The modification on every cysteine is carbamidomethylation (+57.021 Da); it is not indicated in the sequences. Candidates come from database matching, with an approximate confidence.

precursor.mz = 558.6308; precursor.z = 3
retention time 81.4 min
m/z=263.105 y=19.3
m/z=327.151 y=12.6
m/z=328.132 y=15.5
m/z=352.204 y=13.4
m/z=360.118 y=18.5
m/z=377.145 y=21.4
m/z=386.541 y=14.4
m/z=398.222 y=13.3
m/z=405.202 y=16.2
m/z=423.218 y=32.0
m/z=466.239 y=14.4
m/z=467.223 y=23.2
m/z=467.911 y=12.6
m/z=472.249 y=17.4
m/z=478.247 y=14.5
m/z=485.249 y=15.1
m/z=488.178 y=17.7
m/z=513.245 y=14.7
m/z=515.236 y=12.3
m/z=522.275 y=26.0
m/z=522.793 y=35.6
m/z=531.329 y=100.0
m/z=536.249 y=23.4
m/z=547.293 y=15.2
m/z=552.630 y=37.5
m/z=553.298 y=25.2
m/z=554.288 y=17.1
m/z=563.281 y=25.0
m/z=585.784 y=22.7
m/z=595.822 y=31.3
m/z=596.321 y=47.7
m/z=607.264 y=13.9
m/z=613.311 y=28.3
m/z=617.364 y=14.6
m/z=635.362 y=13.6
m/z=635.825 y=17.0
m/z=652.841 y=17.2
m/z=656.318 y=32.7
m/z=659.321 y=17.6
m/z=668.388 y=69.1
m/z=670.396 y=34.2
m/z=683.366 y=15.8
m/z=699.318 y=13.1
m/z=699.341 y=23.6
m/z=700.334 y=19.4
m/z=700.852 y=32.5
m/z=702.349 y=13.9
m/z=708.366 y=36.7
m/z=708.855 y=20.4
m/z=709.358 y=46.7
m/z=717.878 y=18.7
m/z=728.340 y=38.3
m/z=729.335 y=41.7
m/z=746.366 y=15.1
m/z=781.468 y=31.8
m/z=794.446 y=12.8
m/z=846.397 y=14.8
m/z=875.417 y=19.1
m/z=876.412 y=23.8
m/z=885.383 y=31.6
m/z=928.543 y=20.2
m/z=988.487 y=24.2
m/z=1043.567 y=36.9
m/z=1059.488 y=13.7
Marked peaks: 531.33 (y4+); 668.39 (y5+); 781.47 (y6+); 928.54 (y7+); 1043.57 (y8+); 595.82 (y9++); 652.84 (y10++); 478.25 (y11+++); 708.37 (y11-NH3++); 466.24 (b4-H2O+); 467.22 (b4-NH3+); 613.31 (b5-H2O+); 728.34 (b6-H2O+); 988.49 (b8-H2O+); 563.28 (b9-H2O++); 656.32 (b10-H2O++); 552.63 (parent-H2O+++); 377.15 (internal-NFD); 513.25 (internal-DFLH)
Best hit: QIQNFDFLHWVVK
Assignment confidence: 99%
Modifications: none
Chemical formula: C81H116N20O19
Monoisotopic mass: 1672.8726 Da
Matched intensity: 40%
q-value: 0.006
Order taken from the database: Q1-I2, W10-K13

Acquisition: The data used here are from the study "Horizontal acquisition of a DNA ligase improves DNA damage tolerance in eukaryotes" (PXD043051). Organism(s): Adineta vaga. The proteins underwent trypsin digestion. Instrument: timsTOF Pro.